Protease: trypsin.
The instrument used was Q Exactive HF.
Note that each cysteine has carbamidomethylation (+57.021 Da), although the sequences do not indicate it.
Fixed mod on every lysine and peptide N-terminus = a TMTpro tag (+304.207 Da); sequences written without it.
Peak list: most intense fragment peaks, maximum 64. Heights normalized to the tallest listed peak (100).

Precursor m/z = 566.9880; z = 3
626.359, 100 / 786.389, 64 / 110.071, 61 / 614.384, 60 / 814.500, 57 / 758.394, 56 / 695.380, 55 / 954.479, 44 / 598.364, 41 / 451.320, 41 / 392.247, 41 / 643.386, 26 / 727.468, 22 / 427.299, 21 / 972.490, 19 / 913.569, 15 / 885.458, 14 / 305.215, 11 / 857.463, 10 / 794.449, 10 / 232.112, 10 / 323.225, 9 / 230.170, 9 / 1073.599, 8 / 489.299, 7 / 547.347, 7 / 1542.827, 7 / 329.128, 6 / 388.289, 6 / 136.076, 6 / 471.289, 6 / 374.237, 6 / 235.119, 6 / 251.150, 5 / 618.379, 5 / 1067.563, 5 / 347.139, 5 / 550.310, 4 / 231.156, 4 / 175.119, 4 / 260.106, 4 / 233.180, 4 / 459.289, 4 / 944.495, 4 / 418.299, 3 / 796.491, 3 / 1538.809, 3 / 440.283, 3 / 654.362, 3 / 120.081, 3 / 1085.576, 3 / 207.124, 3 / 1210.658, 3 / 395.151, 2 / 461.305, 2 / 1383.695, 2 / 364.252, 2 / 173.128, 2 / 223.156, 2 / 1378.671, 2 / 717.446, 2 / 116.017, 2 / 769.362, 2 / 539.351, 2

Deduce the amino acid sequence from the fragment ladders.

Taking the precursor at m/z 566.9880 with its charge of 3+, we get a neutral mass of 1697.942 Da.

In the y series, reading runs from the C-terminus and begins at water plus a proton (19.018):
y1 451.320: +432.302 = K(+304.21)
y2 614.384: +163.064 = Y
y3 727.468: +113.084 = L/I
y4 814.500: +87.032 = S
y5 913.569: +99.069 = V
y6 1073.599: +160.030 = C(+57.02)
y7 1210.658: +137.059 = H
Beyond the last y ion, up to the whole peptide (MH+): 488.29 = possibly P + S, after taking off the terminal +304.21

Series: b; read from: N-terminus; start: a proton (1.007):
b1 392.247: +391.240 = S with the terminal +304.21
b2 489.299: +97.052 = P
b3 626.359: +137.060 = H
b4 786.389: +160.030 = C(+57.02)
b5 885.458: +99.069 = V
b6 972.490: +87.032 = S
b7 1085.576: +113.086 = L/I
Spacing between the final b ion and MH+ minus water: 595.36 = possibly K(+304.21) + Y

Sequence matched: SPHCVSLYK (theoretical mass 1697.942 Da). The mass differences alone cannot distinguish L from I.

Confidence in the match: confident
Annotation:
- immonium H, 110.071
- immonium Y, 136.076
- PH-CO internal, 207.124
- CV-CO internal, 232.112
- PH internal, 235.119
- CV internal, 260.106
- cleaved tag, 305.215
- CVS-H2O internal, 329.128
- CVS internal, 347.139
- a1+, 364.252
- b1+, 392.247
- PHC internal, 395.151
- y1+, 451.320
- a2+, 461.305
- b2-H2O+, 471.289
- b2+, 489.299
- a3+, 598.364
- y2+, 614.384
- b3+, 626.359
- y8++, 654.362
- y3+, 727.468
- a4+, 758.394
- b4+, 786.389
- y4-H2O+, 796.491
- y4+, 814.500
- a5+, 857.463
- b5+, 885.458
- y5+, 913.569
- a6+, 944.495
- b6-H2O+, 954.479
- b6+, 972.490
- b7-H2O+, 1067.563
- y6+, 1073.599
- b7+, 1085.576
- y7+, 1210.658